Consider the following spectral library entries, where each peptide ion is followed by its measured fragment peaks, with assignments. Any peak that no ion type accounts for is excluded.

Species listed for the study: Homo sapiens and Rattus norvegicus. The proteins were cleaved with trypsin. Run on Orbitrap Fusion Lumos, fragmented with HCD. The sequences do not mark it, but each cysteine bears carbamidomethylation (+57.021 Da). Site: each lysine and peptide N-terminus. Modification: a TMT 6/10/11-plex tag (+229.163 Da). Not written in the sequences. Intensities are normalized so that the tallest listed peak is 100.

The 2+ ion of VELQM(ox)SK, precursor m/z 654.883
230.172 100.0 = whole tag
622.889 91.9 = precursor-CH4SO^2
376.278 36.4 = y1
458.284 35.8 = b2
301.246 26.1 = a1
329.241 21.2 = b1
546.349 18.7 = y3-CH4SO
571.369 17.7 = b3
463.311 15.9 = y2
699.429 15.3 = b4
916.536 14.8 = y6-CH4SO
671.434 13.4 = a4
674.409 13.4 = y4-CH4SO
787.494 12.7 = y5-CH4SO
738.407 11.6 = y4
430.289 7.1 = a2
543.374 7.0 = a3
782.467 5.4 = b5-CH4SO
102.056 4.1 = E immonium
How sure: very strong, 98%

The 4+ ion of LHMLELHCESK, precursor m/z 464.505
110.072 100.0 = H immonium
480.319 54.5 = b2
230.173 52.5 = whole tag
343.258 49.4 = b1
752.390 30.8 = y4
592.357 21.8 = y3
315.263 19.6 = a1
376.280 18.8 = y1
104.054 17.8 = M immonium
611.361 15.5 = b3
853.490 14.6 = b5
240.663 12.5 = b2^2
427.249 12.2 = b5^2
452.323 11.6 = a2
133.044 10.7 = C(cam) immonium
445.228 10.1 = y5^2
306.184 9.6 = b3^2
217.139 8.6 = ML-CO internal
574.346 6.9 = y3-H2O
251.153 6.7 = LH internal
243.136 6.4 = LE internal
724.446 5.9 = b4
362.726 5.3 = b4^2
298.100 5.1 = HC internal
223.158 5.1 = y2-H2O^2
215.141 4.9 = LE-CO internal
380.197 4.5 = ELH internal
889.450 4.2 = y5
262.088 4.1 = CE-CO internal
966.575 4.1 = b6
245.134 3.9 = ML internal
362.186 3.6 = ELH-H2O internal
374.178 3.4 = MLE internal
734.379 2.6 = y4-H2O
583.365 2.5 = a3
102.056 2.4 = E immonium
825.495 2.4 = a5
290.083 2.0 = CE internal
493.283 1.7 = LELH internal
How sure: very strong, 98%

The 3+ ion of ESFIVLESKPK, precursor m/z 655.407
230.172 100.0 = whole tag
473.332 48.9 = y2
376.278 23.5 = y1
706.402 19.8 = b4
593.317 17.5 = b3
805.471 17.4 = b5
359.215 11.3 = b1
120.082 10.2 = F immonium
446.248 9.9 = b2
459.316 9.7 = y4^2
918.555 8.6 = b6
1159.751 8.0 = y6
331.220 7.7 = a1
1047.604 7.7 = b7
1046.670 7.1 = y5
565.322 5.7 = a3
629.916 5.6 = y7^2
917.626 5.6 = y4
746.450 4.8 = b9^2
678.407 4.2 = a4
102.056 3.9 = E immonium
1258.821 3.6 = y7
How sure: very strong, 99%

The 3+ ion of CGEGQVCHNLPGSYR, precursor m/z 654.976
761.350 100.0 = b5
579.292 85.3 = y5
110.072 77.6 = H immonium
230.172 76.1 = whole tag
806.420 45.1 = y7
860.419 41.7 = b6
576.269 33.0 = b3
133.044 31.1 = C(cam) immonium
1020.451 30.4 = b7
692.377 30.0 = y6
175.120 29.1 = y1
733.355 28.7 = a5
633.291 27.8 = b4
562.265 25.2 = y5-NH3
943.480 23.5 = y8
252.111 16.0 = HN internal
1103.512 15.8 = y9
992.454 14.1 = a7
390.204 13.2 = b1
136.077 13.2 = Y immonium
447.225 13.1 = b2
636.280 13.1 = b9^2
832.425 12.7 = a6
298.099 11.6 = CH internal
242.115 10.8 = PGS internal
412.143 9.6 = CHN internal
482.240 8.8 = y4
186.089 8.6 = GQ internal
187.073 8.4 = GE internal
158.094 7.9 = y1-NH3
789.393 7.7 = y7-NH3
270.104 7.0 = CH-CO internal
579.259 6.8 = b8^2
548.273 6.7 = a3
338.184 6.2 = y2
321.158 5.6 = y2-NH3
102.056 5.5 = E immonium
How sure: very strong, 99%

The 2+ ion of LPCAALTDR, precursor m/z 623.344
230.172 100.0 = whole tag
175.120 48.4 = y1
903.441 47.7 = y8
315.261 31.8 = a1
343.257 27.7 = b1
400.168 18.3 = PCAA internal
329.130 14.4 = PCA internal
742.417 13.2 = b5
671.380 9.2 = b4
806.388 7.3 = y7
646.357 6.5 = y6
513.252 6.1 = PCAAL internal
158.094 5.7 = y1-NH3
600.342 5.4 = b3
273.121 4.7 = y2-NH3
886.414 4.6 = y8-NH3
303.115 4.4 = CAA internal
374.170 4.0 = y3-NH3
112.088 3.7 = R-NH3 immonium
855.501 3.4 = b6
575.318 3.0 = y5
290.148 3.0 = y2
714.422 2.7 = a5
643.385 2.6 = a4
504.281 2.4 = y4
How sure: very strong, 99%